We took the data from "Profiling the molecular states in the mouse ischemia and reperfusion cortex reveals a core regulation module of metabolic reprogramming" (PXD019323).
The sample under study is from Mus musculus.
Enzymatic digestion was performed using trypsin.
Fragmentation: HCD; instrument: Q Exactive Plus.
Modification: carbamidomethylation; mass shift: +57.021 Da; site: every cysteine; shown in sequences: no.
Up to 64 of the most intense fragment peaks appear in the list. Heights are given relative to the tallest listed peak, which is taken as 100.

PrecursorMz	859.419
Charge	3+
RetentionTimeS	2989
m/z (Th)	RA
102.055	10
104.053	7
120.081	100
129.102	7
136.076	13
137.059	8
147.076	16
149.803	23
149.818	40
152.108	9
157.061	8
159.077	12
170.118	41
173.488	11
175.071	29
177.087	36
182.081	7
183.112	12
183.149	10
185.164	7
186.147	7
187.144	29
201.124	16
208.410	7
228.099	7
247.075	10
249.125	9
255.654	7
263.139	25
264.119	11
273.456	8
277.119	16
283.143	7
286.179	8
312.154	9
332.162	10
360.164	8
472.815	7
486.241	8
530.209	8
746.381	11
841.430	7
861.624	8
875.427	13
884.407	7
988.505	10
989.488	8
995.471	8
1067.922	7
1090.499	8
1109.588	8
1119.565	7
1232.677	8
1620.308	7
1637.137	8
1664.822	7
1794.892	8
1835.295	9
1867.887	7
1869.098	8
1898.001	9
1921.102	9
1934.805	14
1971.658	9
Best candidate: MDLTAK(+86.04)ELTEEKETAFEFLSSA, probability 0.40
Observed mass: 2575.235 Da
Annotation: imm E 102.055; imm M 104.053; imm F 120.081; y2-H2O 159.077; y2 177.087; b2 247.075; y3 264.119; internal LTA 286.179; a3 332.162; b3 360.164; b8-NH3^2+ 486.241; b6 746.381; b7 875.427; b8 988.505